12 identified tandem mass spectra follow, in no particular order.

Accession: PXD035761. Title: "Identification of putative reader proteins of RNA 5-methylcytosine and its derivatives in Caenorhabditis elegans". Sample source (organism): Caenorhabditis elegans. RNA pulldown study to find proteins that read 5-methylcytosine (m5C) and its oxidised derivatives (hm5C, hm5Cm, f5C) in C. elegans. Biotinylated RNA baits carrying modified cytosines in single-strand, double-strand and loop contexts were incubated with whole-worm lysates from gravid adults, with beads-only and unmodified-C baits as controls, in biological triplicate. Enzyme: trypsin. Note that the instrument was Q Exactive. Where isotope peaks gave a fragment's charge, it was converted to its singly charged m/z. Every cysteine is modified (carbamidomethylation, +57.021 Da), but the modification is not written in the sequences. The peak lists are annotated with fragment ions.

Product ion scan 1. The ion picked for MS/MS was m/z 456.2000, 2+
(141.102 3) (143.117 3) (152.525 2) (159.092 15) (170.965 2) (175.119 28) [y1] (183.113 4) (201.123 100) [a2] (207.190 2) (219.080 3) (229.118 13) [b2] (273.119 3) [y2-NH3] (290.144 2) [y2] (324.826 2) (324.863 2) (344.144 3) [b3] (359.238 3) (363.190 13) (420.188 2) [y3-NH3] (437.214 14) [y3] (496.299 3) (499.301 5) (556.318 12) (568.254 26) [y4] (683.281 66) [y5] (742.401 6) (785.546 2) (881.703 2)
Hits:
#1 DLDMFDR (confidence 99%)

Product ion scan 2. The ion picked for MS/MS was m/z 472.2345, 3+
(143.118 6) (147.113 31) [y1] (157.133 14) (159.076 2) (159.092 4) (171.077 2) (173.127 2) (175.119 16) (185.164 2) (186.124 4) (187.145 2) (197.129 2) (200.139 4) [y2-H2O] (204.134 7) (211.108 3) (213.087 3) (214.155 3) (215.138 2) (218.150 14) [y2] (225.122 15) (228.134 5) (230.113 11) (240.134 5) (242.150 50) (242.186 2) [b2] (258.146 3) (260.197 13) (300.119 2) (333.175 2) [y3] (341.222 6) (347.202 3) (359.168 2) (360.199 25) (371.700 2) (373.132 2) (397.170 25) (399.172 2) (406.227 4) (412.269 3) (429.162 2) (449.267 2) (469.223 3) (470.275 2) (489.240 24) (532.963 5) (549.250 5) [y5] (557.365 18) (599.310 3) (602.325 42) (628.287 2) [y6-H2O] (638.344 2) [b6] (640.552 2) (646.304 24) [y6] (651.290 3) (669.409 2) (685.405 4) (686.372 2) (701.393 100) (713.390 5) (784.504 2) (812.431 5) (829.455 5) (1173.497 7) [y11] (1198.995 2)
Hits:
#1 LKPPSDMPTDDAK (confidence 99%)

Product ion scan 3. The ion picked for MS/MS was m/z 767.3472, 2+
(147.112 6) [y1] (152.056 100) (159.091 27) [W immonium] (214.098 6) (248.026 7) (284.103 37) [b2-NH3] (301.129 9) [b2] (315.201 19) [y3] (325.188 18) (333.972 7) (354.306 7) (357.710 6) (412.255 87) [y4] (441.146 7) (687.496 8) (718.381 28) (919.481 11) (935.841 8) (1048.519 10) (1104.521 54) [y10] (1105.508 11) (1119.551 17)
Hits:
#1 WNEPDTDYTPPAK (confidence 90%)

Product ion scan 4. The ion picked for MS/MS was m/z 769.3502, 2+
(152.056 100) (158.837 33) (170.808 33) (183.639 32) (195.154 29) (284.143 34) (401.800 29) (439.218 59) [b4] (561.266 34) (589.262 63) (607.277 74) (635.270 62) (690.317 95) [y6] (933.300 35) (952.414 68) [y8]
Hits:
#1 (-17.03)-QDVLFDFAQNDSR (confidence 90%)

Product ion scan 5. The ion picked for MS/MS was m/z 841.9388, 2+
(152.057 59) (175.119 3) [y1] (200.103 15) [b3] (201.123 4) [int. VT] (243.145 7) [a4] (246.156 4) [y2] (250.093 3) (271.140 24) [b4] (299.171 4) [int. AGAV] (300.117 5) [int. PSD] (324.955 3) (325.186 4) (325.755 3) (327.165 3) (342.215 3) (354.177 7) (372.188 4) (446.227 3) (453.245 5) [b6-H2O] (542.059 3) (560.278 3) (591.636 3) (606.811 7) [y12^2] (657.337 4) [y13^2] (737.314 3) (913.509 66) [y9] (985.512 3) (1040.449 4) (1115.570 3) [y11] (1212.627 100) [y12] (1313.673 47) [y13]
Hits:
#1 AAGAVTPSDPAVTEAVAR (confidence 90%)

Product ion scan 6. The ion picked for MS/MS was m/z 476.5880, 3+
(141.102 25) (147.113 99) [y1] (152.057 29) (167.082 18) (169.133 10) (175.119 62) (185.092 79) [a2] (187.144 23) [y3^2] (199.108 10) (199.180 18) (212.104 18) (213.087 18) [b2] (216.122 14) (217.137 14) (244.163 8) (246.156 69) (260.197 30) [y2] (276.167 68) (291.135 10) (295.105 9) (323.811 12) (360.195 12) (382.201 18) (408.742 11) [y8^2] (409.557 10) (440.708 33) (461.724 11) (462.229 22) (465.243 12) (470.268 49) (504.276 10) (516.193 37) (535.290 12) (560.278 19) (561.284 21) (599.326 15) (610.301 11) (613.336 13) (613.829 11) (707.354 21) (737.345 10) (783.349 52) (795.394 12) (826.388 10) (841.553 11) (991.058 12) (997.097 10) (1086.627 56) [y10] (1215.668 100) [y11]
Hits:
#1 DPENRPSASTLLK (confidence 98%)

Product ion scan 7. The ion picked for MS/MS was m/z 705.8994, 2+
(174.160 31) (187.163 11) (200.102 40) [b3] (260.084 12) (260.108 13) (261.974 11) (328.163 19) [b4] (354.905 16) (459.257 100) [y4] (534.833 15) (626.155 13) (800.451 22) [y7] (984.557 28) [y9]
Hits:
#1 AGAQVAILDLPQSK (confidence 90%)

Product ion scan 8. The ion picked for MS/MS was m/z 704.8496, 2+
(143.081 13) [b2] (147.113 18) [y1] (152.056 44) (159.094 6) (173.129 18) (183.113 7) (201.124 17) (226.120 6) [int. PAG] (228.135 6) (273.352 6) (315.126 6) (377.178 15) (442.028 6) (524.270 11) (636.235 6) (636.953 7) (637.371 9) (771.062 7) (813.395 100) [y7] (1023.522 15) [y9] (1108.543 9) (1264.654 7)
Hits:
#1 AAENPLPAGMFYK (confidence 90%)

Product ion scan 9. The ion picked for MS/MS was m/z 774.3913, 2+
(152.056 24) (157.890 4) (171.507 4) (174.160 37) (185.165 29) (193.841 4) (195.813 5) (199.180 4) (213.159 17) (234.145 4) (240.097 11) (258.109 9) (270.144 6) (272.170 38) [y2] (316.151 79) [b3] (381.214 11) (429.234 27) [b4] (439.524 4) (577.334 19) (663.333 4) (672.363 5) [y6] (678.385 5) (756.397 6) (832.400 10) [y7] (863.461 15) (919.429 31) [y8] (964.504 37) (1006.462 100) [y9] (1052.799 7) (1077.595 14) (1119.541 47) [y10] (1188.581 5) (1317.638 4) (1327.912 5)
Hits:
#1 SDLLISSCTDAIPR (confidence 99%)

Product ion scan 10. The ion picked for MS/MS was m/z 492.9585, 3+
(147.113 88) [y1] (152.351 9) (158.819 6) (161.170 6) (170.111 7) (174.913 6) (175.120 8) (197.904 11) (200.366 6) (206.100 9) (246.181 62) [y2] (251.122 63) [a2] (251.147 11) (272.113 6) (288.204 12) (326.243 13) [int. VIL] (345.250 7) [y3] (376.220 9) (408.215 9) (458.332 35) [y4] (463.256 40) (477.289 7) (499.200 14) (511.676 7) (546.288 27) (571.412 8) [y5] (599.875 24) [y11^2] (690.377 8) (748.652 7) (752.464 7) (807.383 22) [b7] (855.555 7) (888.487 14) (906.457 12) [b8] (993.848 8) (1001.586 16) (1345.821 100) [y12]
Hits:
#1 MFLRGDSVILVVK (confidence 99%)

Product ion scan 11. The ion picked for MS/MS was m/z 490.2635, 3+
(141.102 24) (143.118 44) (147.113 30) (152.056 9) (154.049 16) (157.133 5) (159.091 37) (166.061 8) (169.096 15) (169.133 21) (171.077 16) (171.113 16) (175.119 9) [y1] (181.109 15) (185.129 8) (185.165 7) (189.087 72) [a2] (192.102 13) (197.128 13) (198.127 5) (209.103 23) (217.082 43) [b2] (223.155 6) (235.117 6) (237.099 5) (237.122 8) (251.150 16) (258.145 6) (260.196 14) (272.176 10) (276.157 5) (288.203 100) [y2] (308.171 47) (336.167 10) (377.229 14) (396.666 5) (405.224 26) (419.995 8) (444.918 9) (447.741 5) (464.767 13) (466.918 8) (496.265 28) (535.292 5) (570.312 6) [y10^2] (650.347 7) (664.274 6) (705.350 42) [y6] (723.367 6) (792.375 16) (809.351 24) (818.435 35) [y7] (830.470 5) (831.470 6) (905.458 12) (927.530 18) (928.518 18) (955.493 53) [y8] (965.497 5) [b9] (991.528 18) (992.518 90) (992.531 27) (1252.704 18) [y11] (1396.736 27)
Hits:
#1 SELAIHLSNTDLR (confidence 99%)

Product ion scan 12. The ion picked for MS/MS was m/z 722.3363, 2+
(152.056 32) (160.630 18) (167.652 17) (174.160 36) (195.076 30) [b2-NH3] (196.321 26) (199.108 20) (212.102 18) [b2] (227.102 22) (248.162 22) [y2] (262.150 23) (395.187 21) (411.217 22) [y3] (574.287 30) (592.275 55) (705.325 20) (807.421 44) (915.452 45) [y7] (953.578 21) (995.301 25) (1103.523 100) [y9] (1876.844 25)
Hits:
#1 NPESTFEDIYTK (confidence 90%)